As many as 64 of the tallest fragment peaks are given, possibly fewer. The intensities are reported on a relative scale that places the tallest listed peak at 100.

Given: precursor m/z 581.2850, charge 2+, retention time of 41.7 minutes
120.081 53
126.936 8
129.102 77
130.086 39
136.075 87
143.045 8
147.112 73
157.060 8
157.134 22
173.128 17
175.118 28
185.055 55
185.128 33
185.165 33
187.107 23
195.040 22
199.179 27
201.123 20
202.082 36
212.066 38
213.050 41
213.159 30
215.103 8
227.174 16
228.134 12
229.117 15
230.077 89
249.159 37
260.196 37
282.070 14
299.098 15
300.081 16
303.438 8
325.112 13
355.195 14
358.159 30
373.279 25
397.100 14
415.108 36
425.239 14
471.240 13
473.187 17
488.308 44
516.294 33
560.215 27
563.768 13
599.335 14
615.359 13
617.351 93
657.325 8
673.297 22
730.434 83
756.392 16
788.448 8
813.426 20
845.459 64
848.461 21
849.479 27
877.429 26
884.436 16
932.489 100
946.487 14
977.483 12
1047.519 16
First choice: DNSDIEDIIK [confident, 99%]
Modified residues: none
Monoisotopic mass: 1160.5561 Da
Intensity explained: 55%
Cleavages seen: 8 of 9
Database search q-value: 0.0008
Measured neutral mass: 1160.555 Da
Peak identities:
120.081 53 ?
126.936 8 ?
129.102 77 y1-H2O
130.086 39 y1-NH3
136.075 87 ?
143.045 8 ?
147.112 73 y1
157.060 8 ?
157.134 22 ?
173.128 17 ?
175.118 28 ?
185.055 55 ?
185.128 33 ?
185.165 33 ?
187.107 23 ?
195.040 22 ?
199.179 27 internal II-CO
201.123 20 internal DI-CO
202.082 36 a2
212.066 38 b2-H2O
213.050 41 b2-NH3
213.159 30 ?
215.103 8 ?
227.174 16 internal II
228.134 12 ?
229.117 15 internal DI
230.077 89 b2
249.159 37 ?
260.196 37 y2
282.070 14 ?
299.098 15 b3-H2O
300.081 16 b3-NH3
303.438 8 ?
325.112 13 ?
355.195 14 ?
358.159 30 internal DIE
373.279 25 y3
397.100 14 ?
415.108 36 b4-NH3
425.239 14 ?
471.240 13 ?
473.187 17 internal DIED
488.308 44 y4
516.294 33 ?
560.215 27 ?
563.768 13 ?
599.335 14 y5-H2O
615.359 13 ?
617.351 93 y5
657.325 8 ?
673.297 22 ?
730.434 83 y6
756.392 16 ?
788.448 8 ?
813.426 20 ?
845.459 64 y7
848.461 21 ?
849.479 27 ?
877.429 26 ?
884.436 16 ?
932.489 100 y8
946.487 14 ?
977.483 12 ?
1047.519 16 ?

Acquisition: Digestion protease: trypsin. MS2 fragmentation method: HCD.